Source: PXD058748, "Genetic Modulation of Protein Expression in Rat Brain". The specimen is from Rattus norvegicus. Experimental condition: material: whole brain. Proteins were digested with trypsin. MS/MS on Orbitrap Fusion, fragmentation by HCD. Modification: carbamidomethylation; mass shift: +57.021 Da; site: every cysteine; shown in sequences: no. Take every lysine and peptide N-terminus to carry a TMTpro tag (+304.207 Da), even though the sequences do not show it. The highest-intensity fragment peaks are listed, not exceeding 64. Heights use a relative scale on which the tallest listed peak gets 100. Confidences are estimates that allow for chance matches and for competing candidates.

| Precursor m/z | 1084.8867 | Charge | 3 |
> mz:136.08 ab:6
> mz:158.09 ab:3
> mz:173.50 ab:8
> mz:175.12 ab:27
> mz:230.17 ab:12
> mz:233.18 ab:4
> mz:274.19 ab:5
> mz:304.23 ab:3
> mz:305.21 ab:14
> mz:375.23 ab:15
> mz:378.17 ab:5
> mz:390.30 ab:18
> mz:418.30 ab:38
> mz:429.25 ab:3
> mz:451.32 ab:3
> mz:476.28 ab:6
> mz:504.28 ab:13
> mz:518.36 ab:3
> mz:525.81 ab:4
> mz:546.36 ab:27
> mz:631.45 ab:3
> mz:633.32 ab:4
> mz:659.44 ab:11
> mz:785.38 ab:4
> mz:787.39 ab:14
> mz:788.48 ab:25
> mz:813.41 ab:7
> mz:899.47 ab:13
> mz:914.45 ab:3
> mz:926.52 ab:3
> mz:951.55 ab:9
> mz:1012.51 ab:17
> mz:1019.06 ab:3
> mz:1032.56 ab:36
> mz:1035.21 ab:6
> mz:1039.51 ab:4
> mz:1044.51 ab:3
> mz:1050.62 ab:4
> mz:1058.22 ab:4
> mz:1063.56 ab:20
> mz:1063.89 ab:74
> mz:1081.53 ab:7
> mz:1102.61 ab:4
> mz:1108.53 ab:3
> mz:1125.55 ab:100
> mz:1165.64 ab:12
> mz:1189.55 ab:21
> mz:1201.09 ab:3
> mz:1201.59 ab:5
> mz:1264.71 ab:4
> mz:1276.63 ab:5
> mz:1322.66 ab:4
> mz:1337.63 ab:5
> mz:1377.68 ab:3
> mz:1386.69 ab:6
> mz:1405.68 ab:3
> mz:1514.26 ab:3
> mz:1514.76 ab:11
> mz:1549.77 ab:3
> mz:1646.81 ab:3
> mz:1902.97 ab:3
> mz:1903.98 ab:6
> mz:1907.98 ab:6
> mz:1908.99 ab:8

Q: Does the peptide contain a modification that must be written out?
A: Yes, the peptide bears oxidation on M20.

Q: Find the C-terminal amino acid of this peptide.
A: It is arginine (R).

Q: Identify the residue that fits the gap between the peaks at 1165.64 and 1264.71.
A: Subtraction gives 99.07, which matches the residue mass of valine (V) (99.07).

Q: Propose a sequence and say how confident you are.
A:
  LQLEYVDVVFANRPDPNTPM(ox)EETVR - 0.99

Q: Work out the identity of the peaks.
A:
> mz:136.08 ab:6 Y immonium
> mz:158.09 ab:3 y1-NH3
> mz:173.50 ab:8 ?
> mz:175.12 ab:27 y1
> mz:230.17 ab:12 ?
> mz:233.18 ab:4 ?
> mz:274.19 ab:5 y2
> mz:304.23 ab:3 ?
> mz:305.21 ab:14 cleaved tag
> mz:375.23 ab:15 y3
> mz:378.17 ab:5 internal YVD
> mz:390.30 ab:18 a1
> mz:418.30 ab:38 b1
> mz:429.25 ab:3 ?
> mz:451.32 ab:3 ?
> mz:476.28 ab:6 ?
> mz:504.28 ab:13 y4
> mz:518.36 ab:3 a2
> mz:525.81 ab:4 ?
> mz:546.36 ab:27 b2
> mz:631.45 ab:3 a3
> mz:633.32 ab:4 y5
> mz:659.44 ab:11 b3
> mz:785.38 ab:4 ?
> mz:787.39 ab:14 ?
> mz:788.48 ab:25 b4
> mz:813.41 ab:7 y7-CH4SO
> mz:899.47 ab:13 ?
> mz:914.45 ab:3 y8-CH4SO
> mz:926.52 ab:3 b13++
> mz:951.55 ab:9 b5
> mz:1012.51 ab:17 y18-CH4SO++
> mz:1019.06 ab:3 ?
> mz:1032.56 ab:36 b15++
> mz:1035.21 ab:6 ?
> mz:1039.51 ab:4 ?
> mz:1044.51 ab:3 y18++
> mz:1050.62 ab:4 b6
> mz:1058.22 ab:4 ?
> mz:1063.56 ab:20 parent-CH4SO+++
> mz:1063.89 ab:74 parent-CH4SO+++ iso1
> mz:1081.53 ab:7 ?
> mz:1102.61 ab:4 ?
> mz:1108.53 ab:3 ?
> mz:1125.55 ab:100 y10-CH4SO
> mz:1165.64 ab:12 b7
> mz:1189.55 ab:21 y10
> mz:1201.09 ab:3 ?
> mz:1201.59 ab:5 ?
> mz:1264.71 ab:4 b8
> mz:1276.63 ab:5 ?
> mz:1322.66 ab:4 ?
> mz:1337.63 ab:5 y12-CH4SO
> mz:1377.68 ab:3 ?
> mz:1386.69 ab:6 ?
> mz:1405.68 ab:3 ?
> mz:1514.26 ab:3 ?
> mz:1514.76 ab:11 ?
> mz:1549.77 ab:3 ?
> mz:1646.81 ab:3 ?
> mz:1902.97 ab:3 ?
> mz:1903.98 ab:6 ?
> mz:1907.98 ab:6 ?
> mz:1908.99 ab:8 ?

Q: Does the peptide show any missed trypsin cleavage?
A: No, none.